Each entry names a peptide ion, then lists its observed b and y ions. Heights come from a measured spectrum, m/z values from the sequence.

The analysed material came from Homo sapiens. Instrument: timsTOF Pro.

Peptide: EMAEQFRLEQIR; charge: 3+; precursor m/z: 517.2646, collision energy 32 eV
545.312 (100) (y_8++);
545.304 (92) (y_4);
609.833 (71) (y_9++);
407.748 (62) (y_6++);
645.352 (61) (y_10++);
416.262 (42) (y_3);
658.388 (23) (y_5)

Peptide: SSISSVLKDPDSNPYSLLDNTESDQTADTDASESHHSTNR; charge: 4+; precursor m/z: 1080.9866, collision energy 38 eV
1182.066 (100) (b_22++);
952.486 (99) (b_18++);
814.848 (67) (y_15++);
802.467 (61) (b_8);
1094.952 (55) (y_20++);
1266.029 (54) (y_23++);
1322.571 (54) (y_24++);
561.288 (53) (b_6);
674.372 (40) (b_7);
917.494 (38) (b_9);
751.359 (33) (y_6);
936.391 (31) (y_17++);
1216.606 (29) (b_12)

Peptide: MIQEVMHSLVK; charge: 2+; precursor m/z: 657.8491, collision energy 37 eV
1070.566 (100) (y_9);
583.356 (97) (y_5);
373.190 (60) (b_3);
502.233 (50) (b_4);
942.508 (45) (y_8);
813.465 (34) (y_7);
601.301 (33) (b_5);
714.397 (31) (y_6)

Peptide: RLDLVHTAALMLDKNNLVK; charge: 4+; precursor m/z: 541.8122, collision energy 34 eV
418.243 (100) (b_7++);
489.280 (91) (b_9++);
367.719 (66) (b_6++);
977.553 (63) (b_9);
906.516 (55) (b_8);
597.372 (49) (b_5);
385.219 (46) (b_3);
715.446 (41) (y_6);
725.398 (37) (b_13++);
943.557 (33) (y_8);
830.473 (31) (y_7);
734.431 (30) (b_6);
498.303 (13) (b_4)

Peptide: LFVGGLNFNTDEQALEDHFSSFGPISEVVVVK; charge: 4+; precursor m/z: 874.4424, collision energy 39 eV
485.303 (100) (y_9++);
513.813 (97) (y_10++);
345.250 (84) (y_3);
1263.582 (79) (b_23++);
543.386 (77) (y_5);
474.271 (70) (b_5);
444.318 (67) (y_4);
1178.584 (62) (b_11);
872.545 (62) (y_8);
261.160 (59) (b_2);
759.461 (59) (y_7);
672.429 (57) (y_6);
969.598 (57) (y_9);
1026.619 (57) (y_10);
1063.557 (56) (b_10);
1094.568 (51) (y_20++);
587.348 (46) (y_11++);
1324.148 (41) (y_24++);
848.466 (38) (b_8);
995.020 (38) (y_18++);
587.355 (36) (b_6);
701.398 (36) (b_7);
938.478 (32) (y_17++);
674.380 (23) (y_13++);
1159.089 (7) (y_21++)

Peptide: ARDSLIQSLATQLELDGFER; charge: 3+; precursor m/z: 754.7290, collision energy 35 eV
436.235 (100) (b_8++);
623.278 (55) (y_5);
865.405 (54) (y_7);
528.296 (51) (b_10++);
736.362 (51) (y_6);
1278.632 (51) (y_11);
656.373 (46) (b_6);
978.489 (45) (y_8);
543.289 (45) (b_5);
492.777 (44) (b_9++);
699.391 (33) (b_13++);
508.251 (32) (y_4);
784.431 (28) (b_7);
871.463 (27) (b_8);
1055.584 (26) (b_10);
984.547 (25) (b_9);
1156.632 (24) (b_11);
304.162 (23) (y_2);
1106.548 (22) (y_9);
1207.595 (22) (y_10);
578.820 (15) (b_11++)

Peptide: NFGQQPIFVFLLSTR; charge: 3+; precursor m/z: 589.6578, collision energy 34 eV
589.367 (100) (y_5);
575.257 (61) (b_5);
785.394 (45) (b_7);
319.140 (42) (b_3);
363.199 (38) (y_3);
736.435 (33) (y_6);
982.572 (31) (y_8);
932.462 (21) (b_8);
447.199 (20) (b_4);
476.283 (19) (y_4);
1031.531 (19) (b_9);
835.504 (10) (y_7)

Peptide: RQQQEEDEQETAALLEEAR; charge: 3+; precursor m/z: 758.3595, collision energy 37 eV
375.199 (100) (y_3);
872.484 (92) (y_8);
799.369 (82) (b_6);
617.325 (78) (y_5);
522.223 (73) (b_8++);
772.335 (70) (b_13++);
670.327 (69) (b_5);
730.409 (69) (y_6);
701.297 (68) (b_11++);
285.167 (67) (b_2);
586.252 (66) (b_9++);
736.816 (66) (b_12++);
504.241 (63) (y_4);
650.774 (63) (b_10++);
801.446 (52) (y_7);
914.396 (46) (b_7);
541.284 (44) (b_4);
1043.439 (35) (b_8);
973.531 (30) (y_9);
1102.574 (30) (y_10);
413.226 (9) (b_3)

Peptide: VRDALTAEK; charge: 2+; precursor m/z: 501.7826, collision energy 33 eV
727.410 (100) (b_7);
555.325 (49) (b_5);
747.388 (42) (y_7);
448.240 (40) (y_4);
656.373 (35) (b_6);
856.452 (35) (b_8);
442.241 (33) (b_4)

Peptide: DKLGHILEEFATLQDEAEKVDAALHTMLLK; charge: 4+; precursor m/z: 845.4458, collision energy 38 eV
798.425 (100) (b_14++);
518.277 (95) (b_9++);
664.378 (94) (b_6);
677.854 (92) (b_12++);
926.549 (84) (y_8);
892.467 (78) (y_16++);
1099.080 (72) (y_20++);
956.496 (72) (y_17++);
1237.136 (65) (y_22++);
504.321 (61) (y_4);
1035.547 (58) (b_9);
627.330 (57) (b_11++);
1013.038 (57) (y_18++);
414.235 (54) (b_4);
734.396 (50) (b_13++);
605.369 (40) (y_5);
1112.613 (40) (y_10);
770.432 (24) (y_14++);
1084.547 (9) (b_19++)

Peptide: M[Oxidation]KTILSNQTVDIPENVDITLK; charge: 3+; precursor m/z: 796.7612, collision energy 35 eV
361.245 (100) (y_3);
514.785 (96) (y_9++);
603.353 (81) (b_5);
517.271 (72) (b_9++);
1355.742 (70) (y_12);
566.805 (61) (b_10++);
931.509 (61) (y_8);
688.424 (60) (y_6);
1028.562 (56) (y_9);
690.385 (55) (b_6);
624.319 (52) (b_11++);
1141.646 (40) (y_10);
377.185 (32) (b_3);
1256.673 (29) (y_11);
1360.714 (28) (b_12);
1247.630 (20) (b_11)